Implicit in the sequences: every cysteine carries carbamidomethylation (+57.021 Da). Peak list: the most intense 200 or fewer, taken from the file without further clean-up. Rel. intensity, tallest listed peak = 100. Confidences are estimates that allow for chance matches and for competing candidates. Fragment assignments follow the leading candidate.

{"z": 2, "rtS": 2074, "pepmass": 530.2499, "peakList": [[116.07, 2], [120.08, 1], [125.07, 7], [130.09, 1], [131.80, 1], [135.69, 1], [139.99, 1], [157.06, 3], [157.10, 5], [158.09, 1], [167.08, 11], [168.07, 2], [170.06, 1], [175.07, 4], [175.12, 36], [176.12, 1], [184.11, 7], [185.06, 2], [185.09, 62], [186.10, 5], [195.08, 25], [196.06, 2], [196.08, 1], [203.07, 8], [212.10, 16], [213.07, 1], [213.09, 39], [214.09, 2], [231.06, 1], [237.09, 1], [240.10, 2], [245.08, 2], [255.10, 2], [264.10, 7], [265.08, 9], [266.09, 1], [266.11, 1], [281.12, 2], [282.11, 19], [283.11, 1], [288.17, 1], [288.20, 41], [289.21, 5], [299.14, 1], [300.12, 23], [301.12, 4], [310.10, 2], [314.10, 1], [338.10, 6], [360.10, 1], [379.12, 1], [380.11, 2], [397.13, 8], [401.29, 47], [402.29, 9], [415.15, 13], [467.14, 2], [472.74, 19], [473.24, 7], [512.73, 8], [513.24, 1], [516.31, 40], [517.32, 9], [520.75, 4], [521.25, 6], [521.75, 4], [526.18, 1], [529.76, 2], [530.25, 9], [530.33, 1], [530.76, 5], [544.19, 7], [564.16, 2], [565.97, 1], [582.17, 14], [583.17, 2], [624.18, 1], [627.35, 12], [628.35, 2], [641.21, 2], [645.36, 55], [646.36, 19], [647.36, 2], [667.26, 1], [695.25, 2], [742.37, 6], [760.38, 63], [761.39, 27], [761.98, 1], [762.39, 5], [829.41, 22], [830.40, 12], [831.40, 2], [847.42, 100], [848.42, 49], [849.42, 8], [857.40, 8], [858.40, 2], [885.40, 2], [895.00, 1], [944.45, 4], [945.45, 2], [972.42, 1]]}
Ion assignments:
847.42: y7
760.38: y6
185.09: a2
645.36: y5
848.42: y7 M+1
401.29: y3
288.20: y2
516.31: y4
213.09: b2
175.12: y1
761.39: y6 M+1
195.08: b2-18
300.12: b3
829.41: y7-18
646.36: y5 M+1
472.74: y8^2+
282.11: b3-18
415.15: b4
830.40: y7-18 M+1
627.35: y5-18
402.29: y3 M+1
517.32: y4 M+1
530.25: precursor^2+
849.42: y7 M+2
203.07: int(SD)
397.13: b4-18
473.24: y8^2+ M+1
544.19: b5
521.25: precursor-18^2+
742.37: y6-18
762.39: y6 M+2
186.10: a2 M+1
289.21: y2 M+1
530.76: precursor^2+ M+1
521.75: precursor-18^2+ M+1
301.12: b3 M+1
175.07: int(SD-28)
641.21: b6-18
214.09: b2 M+1
647.36: y5 M+2
628.35: y5-18 M+1
196.06: b2-17
185.06: int(SD-18)
245.08: int(DE)
831.40: y7-18 M+2
196.08: b2-18 M+1
526.18: b5-18
176.12: y1 M+1
158.09: y1-17
283.11: b3-18 M+1
360.10: int(DED)
Proposed peptide: N[+0.9840]PSDEDLLR
Confidence: 99%
PTMs: deamidation on N1; Elemental formula: C43H70N12O19; Share of listed intensity explained: 84%; Organism: Homo sapiens; Residues whose order the peaks leave open: none

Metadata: The analysed material came from Homo sapiens. The peptides come from proteins digested with trypsin. Method used for fragmentation: HCD.